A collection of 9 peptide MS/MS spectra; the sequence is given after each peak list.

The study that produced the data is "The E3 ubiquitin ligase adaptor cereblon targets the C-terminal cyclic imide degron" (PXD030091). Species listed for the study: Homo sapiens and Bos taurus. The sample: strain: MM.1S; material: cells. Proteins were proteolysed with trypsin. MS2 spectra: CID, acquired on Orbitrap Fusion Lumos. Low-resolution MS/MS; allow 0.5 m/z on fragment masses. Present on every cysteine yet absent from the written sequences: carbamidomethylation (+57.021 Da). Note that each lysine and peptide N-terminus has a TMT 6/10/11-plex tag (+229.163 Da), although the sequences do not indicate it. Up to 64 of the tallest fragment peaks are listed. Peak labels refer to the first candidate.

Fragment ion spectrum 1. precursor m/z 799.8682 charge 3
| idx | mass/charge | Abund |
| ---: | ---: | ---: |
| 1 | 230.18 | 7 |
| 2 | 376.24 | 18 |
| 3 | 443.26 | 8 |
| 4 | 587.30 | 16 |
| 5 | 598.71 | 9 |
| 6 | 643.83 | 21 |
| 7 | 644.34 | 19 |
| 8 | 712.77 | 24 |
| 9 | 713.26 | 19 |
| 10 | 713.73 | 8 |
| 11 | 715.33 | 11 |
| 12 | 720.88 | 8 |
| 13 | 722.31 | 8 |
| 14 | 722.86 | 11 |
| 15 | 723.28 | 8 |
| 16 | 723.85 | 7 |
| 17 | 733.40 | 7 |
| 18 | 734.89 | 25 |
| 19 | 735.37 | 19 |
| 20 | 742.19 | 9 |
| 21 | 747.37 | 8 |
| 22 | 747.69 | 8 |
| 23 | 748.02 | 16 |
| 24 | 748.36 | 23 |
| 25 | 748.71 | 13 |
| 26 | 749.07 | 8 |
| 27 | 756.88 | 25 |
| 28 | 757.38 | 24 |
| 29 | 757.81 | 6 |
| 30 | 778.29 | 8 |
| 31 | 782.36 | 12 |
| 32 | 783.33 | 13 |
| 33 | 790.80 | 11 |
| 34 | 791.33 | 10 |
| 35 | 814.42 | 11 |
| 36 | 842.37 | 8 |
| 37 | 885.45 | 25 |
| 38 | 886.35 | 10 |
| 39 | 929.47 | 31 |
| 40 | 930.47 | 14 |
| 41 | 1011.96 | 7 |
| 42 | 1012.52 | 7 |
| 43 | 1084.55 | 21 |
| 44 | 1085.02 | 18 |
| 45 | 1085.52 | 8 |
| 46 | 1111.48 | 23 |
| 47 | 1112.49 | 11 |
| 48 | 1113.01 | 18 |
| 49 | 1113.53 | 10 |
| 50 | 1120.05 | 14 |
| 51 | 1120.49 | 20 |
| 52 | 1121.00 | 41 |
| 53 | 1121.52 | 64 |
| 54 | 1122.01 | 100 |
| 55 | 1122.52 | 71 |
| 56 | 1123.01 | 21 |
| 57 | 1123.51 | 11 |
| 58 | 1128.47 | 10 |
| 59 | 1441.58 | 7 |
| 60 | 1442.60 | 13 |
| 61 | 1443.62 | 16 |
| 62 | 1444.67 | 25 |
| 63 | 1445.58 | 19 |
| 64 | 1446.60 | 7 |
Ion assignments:
| m/z | ion |
|---|---|
| 376.24 | y1 +K |
| 733.40 | y2 +K |
| 929.47 | y4 +PV |
| 643.83 | y5²⁺ +K |
| 756.88 | y7²⁺ +PE |
| 842.37 | y9²⁺ +VA |
| 587.30 | b1 +K |
| 715.33 | b2 +Q |
| 814.42 | b3 +V |
| 885.45 | b4 +A |
| 443.26 | b4²⁺ |
| 1111.48 | b6 +PE |
| 734.89 | b7²⁺ +K |
| 1011.96 | b10²⁺ +PVK |
| 748.02 | y7-H2O²⁺ |
| 886.35 | b4 isotope |
| 930.47 | y4 isotope |
| 1112.49 | b6 isotope |
Candidates, best first:
- KQVAPEKPVKK: 0.99

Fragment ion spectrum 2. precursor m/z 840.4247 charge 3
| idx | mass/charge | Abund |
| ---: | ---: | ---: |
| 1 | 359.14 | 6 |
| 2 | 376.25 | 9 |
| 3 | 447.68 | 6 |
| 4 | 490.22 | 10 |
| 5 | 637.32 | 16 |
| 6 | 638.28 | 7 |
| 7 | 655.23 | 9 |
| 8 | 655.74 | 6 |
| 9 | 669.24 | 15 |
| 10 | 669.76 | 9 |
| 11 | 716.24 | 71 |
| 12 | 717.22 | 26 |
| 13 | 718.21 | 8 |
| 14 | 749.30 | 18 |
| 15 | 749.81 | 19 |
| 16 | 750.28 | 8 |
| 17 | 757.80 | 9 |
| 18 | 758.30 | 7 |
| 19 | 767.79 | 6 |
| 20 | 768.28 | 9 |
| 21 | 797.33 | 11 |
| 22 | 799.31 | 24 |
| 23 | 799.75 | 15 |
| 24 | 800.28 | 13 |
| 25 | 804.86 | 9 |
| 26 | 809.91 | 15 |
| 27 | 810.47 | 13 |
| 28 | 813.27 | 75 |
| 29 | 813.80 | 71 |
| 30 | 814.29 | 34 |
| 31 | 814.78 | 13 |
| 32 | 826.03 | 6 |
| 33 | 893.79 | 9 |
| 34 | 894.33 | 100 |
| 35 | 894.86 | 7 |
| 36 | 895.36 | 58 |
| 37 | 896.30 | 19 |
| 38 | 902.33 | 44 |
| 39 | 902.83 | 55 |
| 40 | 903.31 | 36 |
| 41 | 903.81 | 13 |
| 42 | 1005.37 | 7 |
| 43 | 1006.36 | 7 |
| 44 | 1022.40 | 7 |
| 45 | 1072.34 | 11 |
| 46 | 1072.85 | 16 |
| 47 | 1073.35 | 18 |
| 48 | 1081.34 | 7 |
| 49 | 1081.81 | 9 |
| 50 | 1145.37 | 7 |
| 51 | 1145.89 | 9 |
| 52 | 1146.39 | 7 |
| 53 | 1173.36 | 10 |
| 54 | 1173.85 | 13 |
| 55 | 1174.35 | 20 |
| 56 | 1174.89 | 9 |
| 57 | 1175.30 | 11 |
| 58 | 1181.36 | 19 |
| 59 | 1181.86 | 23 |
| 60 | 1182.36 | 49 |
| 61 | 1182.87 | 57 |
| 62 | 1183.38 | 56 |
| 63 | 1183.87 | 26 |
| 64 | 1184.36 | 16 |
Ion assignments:
| m/z | ion |
|---|---|
| 376.25 | y1 +K |
| 490.22 | y2 +N |
| 637.32 | y3 +F |
| 797.33 | y4 +C |
| 894.33 | y5 +P |
| 447.68 | y5²⁺ |
| 1022.40 | y6 +Q |
| 1182.36 | y7 +C |
| 902.83 | y10²⁺ +KTY |
| 1081.34 | y13²⁺ +QND |
| 716.24 | b4 |
| 1073.35 | b5 +K |
| 1174.35 | b6 +T |
| 669.24 | b7²⁺ +Y |
| 749.81 | b8²⁺ +C |
| 813.27 | b9²⁺ +Q |
| 1005.37 | y6-NH3 |
| 638.28 | y3 isotope |
| 717.22 | b4 isotope |
Candidates, best first:
- EQNDKTYCQPCFNK: 0.99

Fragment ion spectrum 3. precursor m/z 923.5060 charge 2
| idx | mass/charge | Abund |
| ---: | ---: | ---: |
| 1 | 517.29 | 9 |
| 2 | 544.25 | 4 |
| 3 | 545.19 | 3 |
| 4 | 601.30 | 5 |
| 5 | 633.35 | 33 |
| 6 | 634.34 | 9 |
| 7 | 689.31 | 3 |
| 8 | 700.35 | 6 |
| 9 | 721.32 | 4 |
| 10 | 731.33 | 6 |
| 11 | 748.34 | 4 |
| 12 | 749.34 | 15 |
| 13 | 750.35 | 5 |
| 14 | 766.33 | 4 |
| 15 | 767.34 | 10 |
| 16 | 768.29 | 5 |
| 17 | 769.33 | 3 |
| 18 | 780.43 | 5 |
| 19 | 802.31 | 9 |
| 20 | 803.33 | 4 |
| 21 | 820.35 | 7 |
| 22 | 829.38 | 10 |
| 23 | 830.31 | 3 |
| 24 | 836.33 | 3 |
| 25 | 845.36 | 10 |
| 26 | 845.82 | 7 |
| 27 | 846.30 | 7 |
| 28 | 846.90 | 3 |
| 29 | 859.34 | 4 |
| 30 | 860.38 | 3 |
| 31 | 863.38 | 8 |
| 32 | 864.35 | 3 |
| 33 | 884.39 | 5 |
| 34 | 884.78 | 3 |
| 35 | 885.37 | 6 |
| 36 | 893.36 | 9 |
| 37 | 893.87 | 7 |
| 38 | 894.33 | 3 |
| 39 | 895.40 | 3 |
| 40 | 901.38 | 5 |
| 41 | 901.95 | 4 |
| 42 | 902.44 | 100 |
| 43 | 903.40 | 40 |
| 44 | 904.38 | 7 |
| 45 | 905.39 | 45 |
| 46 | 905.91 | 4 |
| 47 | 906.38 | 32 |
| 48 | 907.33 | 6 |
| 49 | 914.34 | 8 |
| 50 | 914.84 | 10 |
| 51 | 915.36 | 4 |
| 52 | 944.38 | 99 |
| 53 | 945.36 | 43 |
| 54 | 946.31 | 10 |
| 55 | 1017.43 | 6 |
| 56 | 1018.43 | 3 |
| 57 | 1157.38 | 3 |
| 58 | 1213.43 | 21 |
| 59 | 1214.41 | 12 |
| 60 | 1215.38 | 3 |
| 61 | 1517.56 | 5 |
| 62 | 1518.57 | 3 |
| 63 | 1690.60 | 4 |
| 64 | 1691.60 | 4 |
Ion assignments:
| m/z | ion |
|---|---|
| 633.35 | y3 +TKR |
| 748.34 | y4 +D |
| 845.36 | y5 +P |
| 902.44 | y6 +G |
| 1017.43 | y7 +D |
| 544.25 | b3 +VSQ |
| 601.30 | b4 +G |
| 700.35 | b5 +V |
| 829.38 | b6 +E |
| 944.38 | b7 +D |
| 1213.43 | b10 +GPD |
| 731.33 | y4-NH3 |
| 884.39 | y6-H2O |
| 885.37 | y6-NH3 |
| 634.34 | y3 isotope |
| 830.31 | b6 isotope |
| 903.40 | y6 isotope |
| 945.36 | b7 isotope |
| 1018.43 | y7 isotope |
| 1214.41 | b10 isotope |
Candidates, best first:
- VSQGVEDGPDTKR: 0.99

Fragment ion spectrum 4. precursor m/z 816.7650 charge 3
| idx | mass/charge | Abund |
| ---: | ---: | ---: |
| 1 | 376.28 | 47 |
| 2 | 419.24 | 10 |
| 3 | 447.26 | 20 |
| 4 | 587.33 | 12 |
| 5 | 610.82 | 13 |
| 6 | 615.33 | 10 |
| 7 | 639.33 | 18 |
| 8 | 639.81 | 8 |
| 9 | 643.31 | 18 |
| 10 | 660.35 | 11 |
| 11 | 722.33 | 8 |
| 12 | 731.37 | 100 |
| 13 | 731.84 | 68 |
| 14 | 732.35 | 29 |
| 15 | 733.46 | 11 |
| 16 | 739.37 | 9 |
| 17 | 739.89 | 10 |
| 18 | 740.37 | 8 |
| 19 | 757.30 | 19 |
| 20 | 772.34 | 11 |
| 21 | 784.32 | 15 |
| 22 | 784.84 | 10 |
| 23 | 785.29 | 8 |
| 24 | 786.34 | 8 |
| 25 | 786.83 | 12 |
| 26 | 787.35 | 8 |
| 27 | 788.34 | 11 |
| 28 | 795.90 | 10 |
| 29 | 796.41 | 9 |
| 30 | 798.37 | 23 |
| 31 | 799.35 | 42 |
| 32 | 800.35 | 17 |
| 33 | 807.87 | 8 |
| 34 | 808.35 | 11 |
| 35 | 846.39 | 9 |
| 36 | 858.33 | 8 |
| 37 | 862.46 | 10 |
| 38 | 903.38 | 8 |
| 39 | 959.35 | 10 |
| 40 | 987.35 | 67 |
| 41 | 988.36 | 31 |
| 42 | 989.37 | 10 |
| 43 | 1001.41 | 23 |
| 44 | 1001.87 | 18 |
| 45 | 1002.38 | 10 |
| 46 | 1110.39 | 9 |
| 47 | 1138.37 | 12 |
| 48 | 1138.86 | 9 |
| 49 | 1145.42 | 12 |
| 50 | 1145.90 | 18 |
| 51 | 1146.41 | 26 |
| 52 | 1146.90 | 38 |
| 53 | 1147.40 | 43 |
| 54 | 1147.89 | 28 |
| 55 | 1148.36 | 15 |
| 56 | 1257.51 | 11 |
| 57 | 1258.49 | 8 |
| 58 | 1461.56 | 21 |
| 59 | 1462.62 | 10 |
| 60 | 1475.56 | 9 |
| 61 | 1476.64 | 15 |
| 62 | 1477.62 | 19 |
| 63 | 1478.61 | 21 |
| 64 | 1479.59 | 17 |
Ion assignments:
| m/z | ion |
|---|---|
| 376.28 | y1 +K |
| 862.46 | y3 +EK |
| 610.82 | y6²⁺ +PTC |
| 639.33 | y7²⁺ +G |
| 731.37 | y9²⁺ +PS |
| 795.90 | y10²⁺ +E |
| 846.39 | y11²⁺ +T |
| 903.38 | y12²⁺ +N |
| 1001.41 | y14²⁺ +PV |
| 447.26 | b2 +GC |
| 643.31 | b4 +PV |
| 757.30 | b5 +N |
| 987.35 | b7 +TE |
| 739.37 | b5-H2O |
| 784.84 | b13-H2O²⁺ |
| 419.24 | a2 |
| 858.33 | b6 or b14²⁺ |
| 988.36 | b7 isotope |
Candidates, best first:
- GCPVNTEPSGPTCEKK: 0.99

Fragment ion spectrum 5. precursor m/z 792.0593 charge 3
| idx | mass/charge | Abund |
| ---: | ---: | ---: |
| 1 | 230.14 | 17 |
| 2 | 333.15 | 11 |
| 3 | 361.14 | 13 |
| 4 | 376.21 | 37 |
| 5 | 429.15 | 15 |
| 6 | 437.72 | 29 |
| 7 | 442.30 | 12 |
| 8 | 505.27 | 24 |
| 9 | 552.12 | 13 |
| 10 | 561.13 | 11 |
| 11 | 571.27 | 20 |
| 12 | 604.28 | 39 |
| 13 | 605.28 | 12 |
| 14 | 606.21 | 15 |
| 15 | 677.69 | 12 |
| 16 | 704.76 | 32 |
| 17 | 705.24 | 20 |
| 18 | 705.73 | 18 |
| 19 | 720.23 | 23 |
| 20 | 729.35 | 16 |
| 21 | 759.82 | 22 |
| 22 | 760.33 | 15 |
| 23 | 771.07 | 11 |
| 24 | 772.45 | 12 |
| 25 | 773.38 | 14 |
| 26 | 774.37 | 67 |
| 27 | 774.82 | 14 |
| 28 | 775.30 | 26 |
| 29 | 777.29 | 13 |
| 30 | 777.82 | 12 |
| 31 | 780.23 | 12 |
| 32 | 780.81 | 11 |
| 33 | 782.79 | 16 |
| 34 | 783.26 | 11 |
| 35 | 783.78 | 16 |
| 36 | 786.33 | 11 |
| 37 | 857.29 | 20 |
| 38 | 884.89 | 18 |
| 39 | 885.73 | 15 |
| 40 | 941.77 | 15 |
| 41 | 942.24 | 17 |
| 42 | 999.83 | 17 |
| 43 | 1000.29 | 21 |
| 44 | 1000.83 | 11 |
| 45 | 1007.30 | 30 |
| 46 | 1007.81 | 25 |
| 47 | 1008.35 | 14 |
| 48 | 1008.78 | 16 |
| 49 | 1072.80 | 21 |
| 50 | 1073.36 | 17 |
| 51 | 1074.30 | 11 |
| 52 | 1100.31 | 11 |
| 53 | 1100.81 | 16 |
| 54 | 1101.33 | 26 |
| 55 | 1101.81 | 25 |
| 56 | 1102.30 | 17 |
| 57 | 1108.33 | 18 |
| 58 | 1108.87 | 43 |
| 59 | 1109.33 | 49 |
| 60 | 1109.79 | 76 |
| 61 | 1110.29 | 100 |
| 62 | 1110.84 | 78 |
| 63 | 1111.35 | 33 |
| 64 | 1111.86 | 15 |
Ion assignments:
| m/z | ion |
|---|---|
| 376.21 | y1 +K |
| 505.27 | y2 +E |
| 604.28 | y3 +V |
| 760.33 | y4 +R |
| 437.72 | y5²⁺ +N |
| 759.82 | y10²⁺ |
| 884.89 | y13²⁺ +GGH |
| 1007.30 | y15²⁺ +MN |
| 361.14 | b1 +M |
| 606.21 | b3 +MN |
| 720.23 | b5 +GG |
| 857.29 | b6 +H |
| 429.15 | b6²⁺ |
| 561.13 | b8²⁺ +YT |
| 999.83 | b15²⁺ |
| 333.15 | a1 |
| 605.28 | y3 isotope |
Candidates, best first:
- MMNGGHYTYSENRVEK: 0.99

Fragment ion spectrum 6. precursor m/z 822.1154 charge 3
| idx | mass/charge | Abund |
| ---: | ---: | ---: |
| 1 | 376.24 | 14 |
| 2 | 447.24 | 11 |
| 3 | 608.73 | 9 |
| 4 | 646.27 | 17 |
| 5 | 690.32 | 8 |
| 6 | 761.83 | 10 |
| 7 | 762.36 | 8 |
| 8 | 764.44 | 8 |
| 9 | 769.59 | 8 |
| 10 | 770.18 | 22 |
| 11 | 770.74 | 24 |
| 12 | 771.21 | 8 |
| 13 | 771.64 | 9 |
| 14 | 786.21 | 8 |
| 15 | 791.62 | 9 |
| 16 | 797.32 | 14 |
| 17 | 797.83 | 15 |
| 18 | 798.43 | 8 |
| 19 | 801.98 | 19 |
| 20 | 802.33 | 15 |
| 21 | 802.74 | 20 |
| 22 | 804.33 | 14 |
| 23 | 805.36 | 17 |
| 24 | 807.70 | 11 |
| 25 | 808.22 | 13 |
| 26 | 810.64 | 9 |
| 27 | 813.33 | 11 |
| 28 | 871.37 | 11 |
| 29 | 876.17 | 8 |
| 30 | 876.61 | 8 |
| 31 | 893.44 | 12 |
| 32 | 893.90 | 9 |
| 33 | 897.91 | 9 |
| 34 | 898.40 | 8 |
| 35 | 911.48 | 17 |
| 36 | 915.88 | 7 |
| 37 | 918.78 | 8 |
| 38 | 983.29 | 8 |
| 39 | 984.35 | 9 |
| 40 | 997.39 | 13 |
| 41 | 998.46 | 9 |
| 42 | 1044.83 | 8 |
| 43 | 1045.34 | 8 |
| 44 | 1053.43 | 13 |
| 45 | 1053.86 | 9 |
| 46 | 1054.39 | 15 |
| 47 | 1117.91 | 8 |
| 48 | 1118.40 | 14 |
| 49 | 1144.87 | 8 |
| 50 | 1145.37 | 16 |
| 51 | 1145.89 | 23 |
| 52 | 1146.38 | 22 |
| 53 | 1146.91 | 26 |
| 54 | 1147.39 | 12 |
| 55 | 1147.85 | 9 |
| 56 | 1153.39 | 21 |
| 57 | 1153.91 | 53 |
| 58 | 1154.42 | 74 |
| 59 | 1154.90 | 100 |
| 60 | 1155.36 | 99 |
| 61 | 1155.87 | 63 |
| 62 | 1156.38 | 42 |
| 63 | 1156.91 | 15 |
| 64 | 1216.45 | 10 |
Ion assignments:
| m/z | ion |
|---|---|
| 376.24 | y1 +K |
| 893.44 | y3 +CK |
| 447.24 | y3²⁺ |
| 1053.43 | y4 +C |
| 690.32 | y6²⁺ +YY |
| 797.83 | y8²⁺ +LT |
| 918.78 | y10²⁺ +NE |
| 871.37 | b5 |
| 1045.34 | b12²⁺ |
| 876.61 | y3-NH3 |
Candidates, best first:
- LRENELTYYCCKK: 0.90

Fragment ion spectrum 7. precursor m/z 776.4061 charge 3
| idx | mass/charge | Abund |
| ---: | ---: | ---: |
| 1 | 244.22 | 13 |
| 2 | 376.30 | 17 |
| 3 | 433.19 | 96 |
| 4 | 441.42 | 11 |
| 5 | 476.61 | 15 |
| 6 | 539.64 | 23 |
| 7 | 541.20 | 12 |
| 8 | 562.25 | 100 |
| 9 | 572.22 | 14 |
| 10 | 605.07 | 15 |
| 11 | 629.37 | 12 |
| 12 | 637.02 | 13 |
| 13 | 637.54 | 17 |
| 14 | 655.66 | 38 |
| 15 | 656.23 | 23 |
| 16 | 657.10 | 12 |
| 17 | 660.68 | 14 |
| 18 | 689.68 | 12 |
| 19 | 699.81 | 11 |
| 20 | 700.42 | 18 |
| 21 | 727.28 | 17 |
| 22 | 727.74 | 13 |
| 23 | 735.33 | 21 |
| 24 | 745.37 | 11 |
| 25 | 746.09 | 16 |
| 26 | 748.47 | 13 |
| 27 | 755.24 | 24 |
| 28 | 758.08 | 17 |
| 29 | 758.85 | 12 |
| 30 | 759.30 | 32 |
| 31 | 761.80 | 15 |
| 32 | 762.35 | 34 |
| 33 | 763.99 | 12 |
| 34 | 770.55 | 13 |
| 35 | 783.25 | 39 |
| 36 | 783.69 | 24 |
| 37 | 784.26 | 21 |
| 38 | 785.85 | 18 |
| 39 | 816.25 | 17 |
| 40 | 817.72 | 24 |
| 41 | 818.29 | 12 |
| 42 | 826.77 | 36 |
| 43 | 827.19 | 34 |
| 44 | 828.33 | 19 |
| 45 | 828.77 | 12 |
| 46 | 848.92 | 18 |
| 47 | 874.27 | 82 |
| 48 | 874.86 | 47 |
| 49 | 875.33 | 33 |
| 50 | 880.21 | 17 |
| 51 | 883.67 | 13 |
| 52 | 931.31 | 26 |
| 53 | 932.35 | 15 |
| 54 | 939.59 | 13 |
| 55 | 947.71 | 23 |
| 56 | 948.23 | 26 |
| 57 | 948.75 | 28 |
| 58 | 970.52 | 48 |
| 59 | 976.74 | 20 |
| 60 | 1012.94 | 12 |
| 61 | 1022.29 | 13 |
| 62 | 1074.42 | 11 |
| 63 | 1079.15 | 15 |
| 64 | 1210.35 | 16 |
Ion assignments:
| m/z | ion |
|---|---|
| 376.30 | y1 +K |
| 433.19 | y2 +G |
| 562.25 | y3 +E |
| 762.35 | y5 +SL |
| 572.22 | b3 +VEN |
| 931.31 | b6 +PFD |
| 727.28 | b10²⁺ |
| 783.25 | b11²⁺ +I |
| 826.77 | b12²⁺ +S |
| 883.67 | b13²⁺ +L |
| 745.37 | y5-NH3 |
| 660.68 | b9-H2O²⁺ |
| 874.27 | b13-H2O²⁺ |
| 770.55 | p-H2O³⁺ |
| 932.35 | b6 isotope |
Candidates, best first:
- VENPFDFMENISLEGK: 0.95

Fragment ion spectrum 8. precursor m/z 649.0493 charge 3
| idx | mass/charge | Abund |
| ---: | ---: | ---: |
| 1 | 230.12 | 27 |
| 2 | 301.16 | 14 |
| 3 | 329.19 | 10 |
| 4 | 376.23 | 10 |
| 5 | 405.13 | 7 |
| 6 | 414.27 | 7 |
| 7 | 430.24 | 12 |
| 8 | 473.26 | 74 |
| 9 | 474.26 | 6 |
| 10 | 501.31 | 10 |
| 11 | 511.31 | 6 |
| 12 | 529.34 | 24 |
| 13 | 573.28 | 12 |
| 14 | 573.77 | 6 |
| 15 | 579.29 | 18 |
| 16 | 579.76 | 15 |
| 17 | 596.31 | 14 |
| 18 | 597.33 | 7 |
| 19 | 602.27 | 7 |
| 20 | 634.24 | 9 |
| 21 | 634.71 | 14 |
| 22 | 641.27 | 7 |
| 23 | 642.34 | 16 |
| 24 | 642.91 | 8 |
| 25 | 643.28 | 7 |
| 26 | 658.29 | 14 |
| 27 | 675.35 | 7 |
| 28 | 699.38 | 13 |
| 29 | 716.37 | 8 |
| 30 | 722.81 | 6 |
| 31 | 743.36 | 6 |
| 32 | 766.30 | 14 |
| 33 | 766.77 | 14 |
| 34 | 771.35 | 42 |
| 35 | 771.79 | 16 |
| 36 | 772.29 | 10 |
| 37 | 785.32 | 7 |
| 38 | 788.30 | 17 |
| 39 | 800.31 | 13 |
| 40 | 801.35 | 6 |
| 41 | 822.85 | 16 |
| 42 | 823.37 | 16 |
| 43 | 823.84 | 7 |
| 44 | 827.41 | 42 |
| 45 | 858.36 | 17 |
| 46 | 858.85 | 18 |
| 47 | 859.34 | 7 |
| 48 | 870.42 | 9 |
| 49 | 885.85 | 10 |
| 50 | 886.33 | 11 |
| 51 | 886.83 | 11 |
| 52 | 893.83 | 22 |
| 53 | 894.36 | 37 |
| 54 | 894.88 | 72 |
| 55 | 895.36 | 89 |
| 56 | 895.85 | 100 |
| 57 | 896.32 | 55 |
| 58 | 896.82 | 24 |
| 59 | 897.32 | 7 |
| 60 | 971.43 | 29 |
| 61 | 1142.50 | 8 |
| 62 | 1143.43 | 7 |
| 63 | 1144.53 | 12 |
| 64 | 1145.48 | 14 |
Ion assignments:
| m/z | ion |
|---|---|
| 376.23 | y1 +K |
| 596.31 | y3 +GY |
| 743.36 | y4 +F |
| 800.31 | y5 +G |
| 579.76 | y6²⁺ +K |
| 722.81 | y9²⁺ +TGE |
| 766.30 | y10²⁺ +S |
| 511.31 | y10³⁺ |
| 823.37 | y11²⁺ +L |
| 301.16 | b1 +A |
| 414.27 | b2 +L |
| 501.31 | b3 +S |
| 602.27 | b4 +T |
| 788.30 | b6 +GE |
| 573.28 | b7²⁺ +K |
| 675.35 | b9²⁺ +GF |
| 785.32 | b11²⁺ +GY |
| 641.27 | b5-H2O |
| 473.26 | a3 |
| 597.33 | y3 isotope |
| 801.35 | y5 isotope |
Candidates, best first:
- ALSTGEKGFGYK: 0.95

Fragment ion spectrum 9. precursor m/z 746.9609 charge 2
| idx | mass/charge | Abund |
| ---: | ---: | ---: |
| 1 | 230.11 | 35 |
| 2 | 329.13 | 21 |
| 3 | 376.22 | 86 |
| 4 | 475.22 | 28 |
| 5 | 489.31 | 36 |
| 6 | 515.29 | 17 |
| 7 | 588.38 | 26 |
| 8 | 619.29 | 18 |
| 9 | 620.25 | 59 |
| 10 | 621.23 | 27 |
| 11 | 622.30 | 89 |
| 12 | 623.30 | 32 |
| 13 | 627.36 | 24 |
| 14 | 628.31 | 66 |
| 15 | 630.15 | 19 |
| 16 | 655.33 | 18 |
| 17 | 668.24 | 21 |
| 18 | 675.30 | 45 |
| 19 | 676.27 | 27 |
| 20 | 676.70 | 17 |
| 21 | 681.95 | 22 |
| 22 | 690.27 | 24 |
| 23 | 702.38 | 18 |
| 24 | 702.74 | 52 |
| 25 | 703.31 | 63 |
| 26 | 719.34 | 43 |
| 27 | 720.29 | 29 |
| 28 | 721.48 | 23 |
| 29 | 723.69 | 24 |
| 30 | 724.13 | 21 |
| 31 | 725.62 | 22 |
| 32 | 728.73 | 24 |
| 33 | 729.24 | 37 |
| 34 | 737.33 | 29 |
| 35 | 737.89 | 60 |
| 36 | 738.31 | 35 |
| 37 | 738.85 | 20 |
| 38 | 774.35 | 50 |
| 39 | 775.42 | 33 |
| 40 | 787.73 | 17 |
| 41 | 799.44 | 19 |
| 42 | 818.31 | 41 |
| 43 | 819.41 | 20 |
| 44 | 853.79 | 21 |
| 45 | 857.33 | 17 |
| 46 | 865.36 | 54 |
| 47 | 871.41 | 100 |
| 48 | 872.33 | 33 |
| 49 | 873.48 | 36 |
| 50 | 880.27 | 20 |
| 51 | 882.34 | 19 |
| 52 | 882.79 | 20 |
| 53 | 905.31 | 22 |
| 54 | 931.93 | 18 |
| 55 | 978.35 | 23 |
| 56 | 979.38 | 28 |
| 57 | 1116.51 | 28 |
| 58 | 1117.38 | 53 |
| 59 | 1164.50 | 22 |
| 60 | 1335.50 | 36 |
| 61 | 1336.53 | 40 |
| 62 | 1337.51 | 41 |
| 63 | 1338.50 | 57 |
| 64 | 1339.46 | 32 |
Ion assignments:
| m/z | ion |
|---|---|
| 376.22 | y1 +K |
| 489.31 | y2 +L |
| 588.38 | y3 +V |
| 675.30 | y4 +S |
| 774.35 | y5 +V |
| 873.48 | y6 +V |
| 1116.51 | y8 +NE |
| 620.25 | b3 +FNE |
| 719.34 | b4 +V |
| 818.31 | b5 +V |
| 905.31 | b6 +S |
| 1117.38 | b8 +VL |
| 702.38 | b4-NH3 |
| 737.89 | p-H2O²⁺ |
| 621.23 | b3 isotope |
| 775.42 | y5 isotope |
| 819.41 | b5 isotope |
Candidates, best first:
- FNEVVSVLK: 0.85